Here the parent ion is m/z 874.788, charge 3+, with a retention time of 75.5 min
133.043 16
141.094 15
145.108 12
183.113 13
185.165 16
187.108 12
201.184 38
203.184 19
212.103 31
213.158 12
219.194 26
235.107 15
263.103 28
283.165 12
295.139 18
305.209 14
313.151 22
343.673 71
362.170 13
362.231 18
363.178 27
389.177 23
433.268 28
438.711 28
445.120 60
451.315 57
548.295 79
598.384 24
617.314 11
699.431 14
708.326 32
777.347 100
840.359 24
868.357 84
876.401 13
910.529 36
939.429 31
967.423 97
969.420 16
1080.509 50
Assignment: [iTRAQ8plex]-GADC[Carbamidomethyl]C[Carbamidomethyl]VLVFDVTAPNTFK[iTRAQ8plex] [confident, 99%]
PTMs: an iTRAQ 8-plex tag on the N-terminus, carbamidomethylation on C4, carbamidomethylation on C5 and an iTRAQ 8-plex tag on K18 | Chemical formula: C102[13C]14H184N28[15N]2O34S2 | Bond coverage: 11 of 17 | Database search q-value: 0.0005 | Precursor neutral mass: 2621.342 Da | Residues the ladder does not order: V8-A13, P14-N15
Marked peaks:
133.043: imm C(cam)
185.165: int VL-CO
212.103: int PN
213.158: int VL
235.107: int FD-CO
263.103: int FD
295.139: int PNT-H2O
305.209: intact tag
313.151: int PNT
362.170: int VFD
362.231: b1
433.268: b2
451.315: y1
548.295: b3
598.384: y2
699.431: y3
708.326: b4
840.359: a5
868.357: b5
910.529: y5
939.429: a6
967.423: b6
1080.509: b7

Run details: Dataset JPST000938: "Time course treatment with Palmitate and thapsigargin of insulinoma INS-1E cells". Sample origin: Rattus rattus. Proteolysis: trypsin. These are HCD spectra acquired on LTQ Orbitrap Velos.